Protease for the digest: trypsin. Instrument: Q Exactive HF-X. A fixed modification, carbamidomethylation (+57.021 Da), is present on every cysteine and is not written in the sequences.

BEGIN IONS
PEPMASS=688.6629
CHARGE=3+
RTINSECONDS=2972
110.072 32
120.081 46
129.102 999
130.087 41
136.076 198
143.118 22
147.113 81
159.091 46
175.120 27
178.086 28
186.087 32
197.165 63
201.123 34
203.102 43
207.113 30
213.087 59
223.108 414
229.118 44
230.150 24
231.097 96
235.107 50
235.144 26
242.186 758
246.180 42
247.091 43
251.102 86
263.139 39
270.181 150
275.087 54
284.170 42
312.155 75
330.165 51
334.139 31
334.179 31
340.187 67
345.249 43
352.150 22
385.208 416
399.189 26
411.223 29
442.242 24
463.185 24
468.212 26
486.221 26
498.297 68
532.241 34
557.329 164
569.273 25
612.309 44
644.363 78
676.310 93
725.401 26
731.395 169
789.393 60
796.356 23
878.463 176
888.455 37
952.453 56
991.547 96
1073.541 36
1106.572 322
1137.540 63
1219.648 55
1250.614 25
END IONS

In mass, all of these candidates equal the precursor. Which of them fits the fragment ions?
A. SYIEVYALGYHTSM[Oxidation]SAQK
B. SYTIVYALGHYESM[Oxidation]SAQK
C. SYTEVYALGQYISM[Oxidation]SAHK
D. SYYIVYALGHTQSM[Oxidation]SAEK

Answer: C (SYTEVYALGQYISM[Oxidation]SAHK).

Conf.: 0.99
Annotated peaks: 110.072 = imm. H, 129.102 = y1-H2O, 130.087 = y1-NH3, 136.076 = imm. Y, 147.113 = y1, 223.108 = a2, 251.102 = b2, 284.170 = y2, 312.155 = internal TEV-H2O, 330.165 = internal TEV, 334.139 = b3-H2O, 334.179 = internal VYA, 352.150 = b3, 442.242 = y4, 463.185 = b4-H2O, 468.212 = y8-NH3++, 532.241 = y9-NH3++, 569.273 = y10++, 612.309 = y6-CH4SO, 676.310 = y6, 789.393 = y7, 796.356 = b7-H2O, 888.455 = y8-CH4SO, 952.453 = y8, 1073.541 = y10-CH4SO, 1137.540 = y10, 1250.614 = y11